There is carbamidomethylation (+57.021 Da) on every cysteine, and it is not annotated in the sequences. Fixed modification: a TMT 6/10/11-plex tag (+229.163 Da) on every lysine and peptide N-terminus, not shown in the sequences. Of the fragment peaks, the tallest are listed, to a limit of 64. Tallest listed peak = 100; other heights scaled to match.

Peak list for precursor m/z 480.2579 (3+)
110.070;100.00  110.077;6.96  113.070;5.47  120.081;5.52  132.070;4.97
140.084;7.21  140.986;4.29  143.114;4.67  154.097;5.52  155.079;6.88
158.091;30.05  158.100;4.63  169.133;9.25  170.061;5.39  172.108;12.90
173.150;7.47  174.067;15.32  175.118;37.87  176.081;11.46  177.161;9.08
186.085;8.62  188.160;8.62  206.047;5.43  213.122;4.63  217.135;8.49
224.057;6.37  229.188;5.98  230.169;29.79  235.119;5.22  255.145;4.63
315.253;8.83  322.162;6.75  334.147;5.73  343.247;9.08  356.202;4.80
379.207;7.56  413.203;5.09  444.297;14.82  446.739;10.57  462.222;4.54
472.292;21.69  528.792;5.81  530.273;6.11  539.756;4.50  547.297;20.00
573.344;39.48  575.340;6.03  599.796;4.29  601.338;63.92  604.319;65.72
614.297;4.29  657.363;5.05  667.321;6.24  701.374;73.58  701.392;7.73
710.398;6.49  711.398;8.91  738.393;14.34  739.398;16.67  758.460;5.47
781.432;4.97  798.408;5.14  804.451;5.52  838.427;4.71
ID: LEEHPGQLMR (high)
Elemental formula: C59[13C]4H104N17[15N]O18S; Precursor error: -5.7 ppm; Explained intensity: 67%; Backbone bonds with an ion: 7 of 9; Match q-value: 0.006; Precursor neutral mass: 1437.752 Da; Order not fixed by the main ion series: Q7-M9
Peak annotations:
110.070;100.00[H immonium]  110.077;6.96[?]  113.070;5.47[?]  120.081;5.52[?]  132.070;4.97[?]
140.084;7.21[?]  140.986;4.29[?]  143.114;4.67[?]  154.097;5.52[?]  155.079;6.88[int(PG)]
158.091;30.05[y1-NH3]  158.100;4.63[?]  169.133;9.25[?]  170.061;5.39[?]  172.108;12.90[?]
173.150;7.47[?]  174.067;15.32[?]  175.118;37.87[y1]  176.081;11.46[?]  177.161;9.08[?]
186.085;8.62[int(GQ)]  188.160;8.62[?]  206.047;5.43[?]  213.122;4.63[?]  217.135;8.49[?]
224.057;6.37[?]  229.188;5.98[?]  230.169;29.79[tag ion]  235.119;5.22[int(HP)]  255.145;4.63[?]
315.253;8.83[a1]  322.162;6.75[?]  334.147;5.73[?]  343.247;9.08[b1]  356.202;4.80[?]
379.207;7.56[?]  413.203;5.09[?]  444.297;14.82[a2]  446.739;10.57[b6 2+]  462.222;4.54[?]
472.292;21.69[b2]  528.792;5.81[?]  530.273;6.11[y4-NH3]  539.756;4.50[y9-H2O 2+]  547.297;20.00[y4]
573.344;39.48[a3]  575.340;6.03[?]  599.796;4.29[?]  601.338;63.92[b3]  604.319;65.72[y5]
614.297;4.29[?]  657.363;5.05[?]  667.321;6.24[?]  701.374;73.58[y6]  701.392;7.73[?]
710.398;6.49[a4]  711.398;8.91[?]  738.393;14.34[b4]  739.398;16.67[?]  758.460;5.47[?]
781.432;4.97[?]  798.408;5.14[?]  804.451;5.52[?]  838.427;4.71[y7]

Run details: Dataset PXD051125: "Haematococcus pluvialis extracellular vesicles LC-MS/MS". Experimental condition: organism: Haematococcus pluvialis; material: extracellular vesicles from culture medium; treatment: high light (350 µmol/m2/s) and sodium acetate (45 mM) stress; extract: exosome protein extraction kit, tryptic peptides; method: TMT labelling, HPLC fractionation, LC-MS/MS. The protein sample was treated with trypsin for digestion.